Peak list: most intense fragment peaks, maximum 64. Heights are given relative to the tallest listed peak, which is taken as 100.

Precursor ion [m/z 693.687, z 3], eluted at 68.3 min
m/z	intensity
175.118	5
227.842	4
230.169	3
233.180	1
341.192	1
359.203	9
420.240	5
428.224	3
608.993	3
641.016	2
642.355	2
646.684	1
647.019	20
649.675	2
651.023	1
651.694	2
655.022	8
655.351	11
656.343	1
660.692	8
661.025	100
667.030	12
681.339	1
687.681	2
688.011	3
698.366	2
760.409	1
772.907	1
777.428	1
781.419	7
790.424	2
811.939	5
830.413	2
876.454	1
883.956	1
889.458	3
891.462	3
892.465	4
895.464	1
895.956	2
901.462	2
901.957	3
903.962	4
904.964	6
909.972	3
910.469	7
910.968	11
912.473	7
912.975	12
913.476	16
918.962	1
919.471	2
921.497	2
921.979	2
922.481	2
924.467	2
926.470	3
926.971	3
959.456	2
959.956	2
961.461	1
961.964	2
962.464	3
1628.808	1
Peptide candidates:
- [+304.2071]-DASSGK[+304.2071]ENRS[+79.9663]PSR (probable, 90%)
Theoretical neutral mass: 2078.0403 Da
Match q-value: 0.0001
Source protein: Serine/threonine-protein kinase PRP4 homolog (PRP4K, Q13523)
Position in protein: 332-344
Taxon: Homo sapiens
Measured neutral mass: 2078.039 Da
Stretches of unproven order: A2-E7, N8-R9, P11-S12
Fragment assignments: 175.118 -> y1; 341.192 -> y3-H2O; 359.203 -> y3; 420.240 -> b1; 428.224 -> y4-H3PO4; 642.355 -> b7++; 661.025 -> parent-H3PO4+++; 687.681 -> parent-H2O+++; 688.011 -> parent-NH3+++; 698.366 -> y6-H3PO4; 777.428 -> b9++; 781.419 -> y12-H3PO4++; 811.939 -> b10-H3PO4++; 830.413 -> y12++

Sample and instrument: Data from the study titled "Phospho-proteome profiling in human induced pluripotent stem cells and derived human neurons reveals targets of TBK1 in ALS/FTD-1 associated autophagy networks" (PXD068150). The sample material stems from Homo sapiens. Conditions of this sample: method: TMTpro 18-plex, Orbitrap HCD MS2. The proteins underwent trypsin digestion. Fragmentation type: HCD.